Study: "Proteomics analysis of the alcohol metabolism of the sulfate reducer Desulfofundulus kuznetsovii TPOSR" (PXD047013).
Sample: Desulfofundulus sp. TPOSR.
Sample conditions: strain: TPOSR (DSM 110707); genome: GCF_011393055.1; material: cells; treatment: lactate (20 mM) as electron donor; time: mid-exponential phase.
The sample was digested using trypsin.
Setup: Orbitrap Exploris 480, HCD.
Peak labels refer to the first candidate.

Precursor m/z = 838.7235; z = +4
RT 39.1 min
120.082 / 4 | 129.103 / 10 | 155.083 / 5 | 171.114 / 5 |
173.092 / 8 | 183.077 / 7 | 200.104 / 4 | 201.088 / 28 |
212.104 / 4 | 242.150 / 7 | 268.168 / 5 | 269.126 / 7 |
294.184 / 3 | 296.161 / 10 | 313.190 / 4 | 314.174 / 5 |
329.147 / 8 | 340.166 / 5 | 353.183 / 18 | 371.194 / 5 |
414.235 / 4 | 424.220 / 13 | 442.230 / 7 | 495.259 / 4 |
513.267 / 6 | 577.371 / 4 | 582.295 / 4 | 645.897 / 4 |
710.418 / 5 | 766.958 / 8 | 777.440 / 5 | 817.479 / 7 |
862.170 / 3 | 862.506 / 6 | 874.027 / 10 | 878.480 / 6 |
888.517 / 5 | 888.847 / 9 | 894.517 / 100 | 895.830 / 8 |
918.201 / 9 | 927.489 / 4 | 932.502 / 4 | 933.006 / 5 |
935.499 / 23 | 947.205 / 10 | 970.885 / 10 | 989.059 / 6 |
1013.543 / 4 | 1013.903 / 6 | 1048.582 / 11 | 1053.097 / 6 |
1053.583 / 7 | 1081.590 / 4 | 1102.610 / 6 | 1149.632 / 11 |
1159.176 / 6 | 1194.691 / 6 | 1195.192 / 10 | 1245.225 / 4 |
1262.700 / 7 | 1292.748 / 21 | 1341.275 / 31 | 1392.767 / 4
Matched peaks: 878.48 y7, 935.50 y8 +G, 1048.58 y9 +L, 1149.63 y10 +T, 1262.70 y11 +L, 932.50 y17 2+, 1053.10 y19 2+ +KI, 1102.61 y20 2+ +V, 1159.18 y21 2+ +L, 1194.69 y22 2+ +A, 1292.75 y24 2+ +PV, 862.17 y24 3+, 1341.28 y25 2+ +P, 894.52 y25 3+, 918.20 y26 3+ +A, 947.21 y27 3+ +S, 970.89 y28 3+ +A, 201.09 b2 +EA, 314.17 b3 +L, 371.19 b4 +G, 442.23 b5 +A, 513.27 b6 +A, 183.08 b2-H2O, 296.16 b3-H2O, 353.18 b4-H2O, 424.22 b5-H2O, 495.26 b6-H2O, 582.30 b7-H2O, 173.09 a2, 414.24 a5, 171.11 internal LG, 200.10 internal GAA, 242.15 internal ALG, 268.17 internal PVA, 294.18 internal PPV, 313.19 internal ALGA, 577.37 internal PPVALV, 120.08 imm. F, 862.51 y24 3+ isotope, 933.01 y17 2+ isotope, 1195.19 y22 2+ isotope
What it could be:
  EALGAASAPPVALVKIGTGEKELTLGNETVLFR, probability 0.99
Mods: none | Elemental formula: C150H251N39O47 | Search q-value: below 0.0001 | Protein: CO-methylating acetyl-CoA synthase corrinoid iron-sulfur protein large subunit (SAMN02745219_00979, A0A1M6DNA6) | Location: 51-83 | Order taken from the database: E1-A2, P10-V11, K15-I16, G17-E22, N27-R33